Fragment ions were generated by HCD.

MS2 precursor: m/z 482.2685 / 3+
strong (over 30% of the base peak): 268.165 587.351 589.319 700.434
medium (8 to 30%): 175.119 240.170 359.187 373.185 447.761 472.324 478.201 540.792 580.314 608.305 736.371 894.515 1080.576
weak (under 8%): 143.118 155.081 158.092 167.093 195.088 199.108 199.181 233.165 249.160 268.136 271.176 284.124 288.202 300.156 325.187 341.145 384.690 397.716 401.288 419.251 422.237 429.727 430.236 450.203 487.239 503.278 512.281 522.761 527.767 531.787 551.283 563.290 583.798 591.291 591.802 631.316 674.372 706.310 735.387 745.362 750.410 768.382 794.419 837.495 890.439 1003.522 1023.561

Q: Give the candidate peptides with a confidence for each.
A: [Acetyl]-PKPGEGHLDALLR - confident

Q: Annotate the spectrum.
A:
y1 +R: 175.119
y2 +L: 288.202
y3 +L: 401.288
y4 +A: 472.324
y5 +D: 587.351
y6 +L: 700.434
y7 +H: 837.495
y7^2: 419.251
y8 +G: 894.515
y8^2: 447.761
y9 +E: 1023.561
y9^2: 512.281
y10 +G: 1080.576
y10^2: 540.792
y11^2 +P: 589.319
b2 +[Acetyl]-PK: 268.165
b4 +PG: 422.237
b5 +E: 551.283
b6 +G: 608.305
b7 +H: 745.362
b7^2: 373.185
b8^2 +L: 429.727
b9^2 +D: 487.239
b10^2 +A: 522.761
y1-17: 158.092
y2-17: 271.176
y9-18^2: 503.278
y10-18^2: 531.787
y11-18^2: 580.314
a2: 240.170
PG internal: 155.081
GH-28 internal: 167.093
GH internal: 195.088
PGE internal: 284.124
LDA internal: 300.156
PGEG internal: 341.145
PGEGH internal: 478.201
PGEGHL internal: 591.291

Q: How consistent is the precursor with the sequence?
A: The m/z should be 482.2684 in theory, so the error is +0.2 ppm.

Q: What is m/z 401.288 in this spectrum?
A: Ion y3 is the peak at m/z 401.288: the last 3 residues (LLR), charge 1+.

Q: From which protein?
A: Puromycin-sensitive aminopeptidase (NPEPPS, P55786), residues 694 to 706.

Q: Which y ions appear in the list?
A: y1, y2, y3, y4, y5, y6, y7, y8, y9, y10 and y11.